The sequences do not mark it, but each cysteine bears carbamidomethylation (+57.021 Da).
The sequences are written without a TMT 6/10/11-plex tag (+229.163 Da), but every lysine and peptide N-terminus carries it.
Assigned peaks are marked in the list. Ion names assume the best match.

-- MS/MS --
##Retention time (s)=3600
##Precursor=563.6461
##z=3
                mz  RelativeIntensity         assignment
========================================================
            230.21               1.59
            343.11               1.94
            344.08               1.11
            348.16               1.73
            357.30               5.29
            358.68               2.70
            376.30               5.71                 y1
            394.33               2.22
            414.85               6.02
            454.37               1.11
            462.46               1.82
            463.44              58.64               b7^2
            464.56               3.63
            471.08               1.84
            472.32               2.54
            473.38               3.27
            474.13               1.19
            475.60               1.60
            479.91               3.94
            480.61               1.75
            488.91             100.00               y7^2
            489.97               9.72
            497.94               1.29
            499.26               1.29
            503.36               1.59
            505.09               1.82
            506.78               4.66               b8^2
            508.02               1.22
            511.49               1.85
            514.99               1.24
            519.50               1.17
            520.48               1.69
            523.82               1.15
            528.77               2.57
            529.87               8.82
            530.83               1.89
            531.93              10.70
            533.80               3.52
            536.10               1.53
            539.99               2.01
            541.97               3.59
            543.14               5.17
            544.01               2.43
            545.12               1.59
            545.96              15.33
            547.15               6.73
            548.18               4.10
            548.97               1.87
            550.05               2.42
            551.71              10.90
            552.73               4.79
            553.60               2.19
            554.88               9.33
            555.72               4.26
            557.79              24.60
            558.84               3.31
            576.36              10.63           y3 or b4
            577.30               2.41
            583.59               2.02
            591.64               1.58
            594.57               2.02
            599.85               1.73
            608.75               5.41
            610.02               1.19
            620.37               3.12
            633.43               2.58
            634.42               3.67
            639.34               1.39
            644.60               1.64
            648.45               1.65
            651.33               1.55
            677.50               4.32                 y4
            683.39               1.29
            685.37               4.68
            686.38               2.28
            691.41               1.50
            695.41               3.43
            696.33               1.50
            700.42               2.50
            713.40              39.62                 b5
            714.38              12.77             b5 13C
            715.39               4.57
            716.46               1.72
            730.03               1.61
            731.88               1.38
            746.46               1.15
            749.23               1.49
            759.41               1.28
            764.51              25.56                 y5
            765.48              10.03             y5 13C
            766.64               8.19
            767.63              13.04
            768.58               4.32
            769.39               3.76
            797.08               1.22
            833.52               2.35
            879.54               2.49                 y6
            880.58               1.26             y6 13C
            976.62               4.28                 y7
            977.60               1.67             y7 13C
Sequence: ATSSHPN[Deamidated]STSLK
Certainty: firm, 98%
Molecular formula: C66[13C]8H123N17[15N]2O25
Monoisotopic mass: 1687.9147 Da
Bond coverage: 5 of 11
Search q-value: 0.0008
Source protein: E3 ubiquitin/ISG15 ligase TRIM25 (TRIM25, Q14258)
Position in protein: 426-437
Measured neutral mass: 1687.916 Da

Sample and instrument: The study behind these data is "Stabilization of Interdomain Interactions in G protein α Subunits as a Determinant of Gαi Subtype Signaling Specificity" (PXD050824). The specimen is from Homo sapiens. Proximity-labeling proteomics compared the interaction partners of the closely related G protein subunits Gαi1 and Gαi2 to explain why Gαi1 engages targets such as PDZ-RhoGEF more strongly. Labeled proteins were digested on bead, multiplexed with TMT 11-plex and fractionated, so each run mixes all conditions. Digest: trypsin. Mass spectrometer Orbitrap Fusion, fragmentation CID. Expect fragment mass errors of up to 0.5 m/z.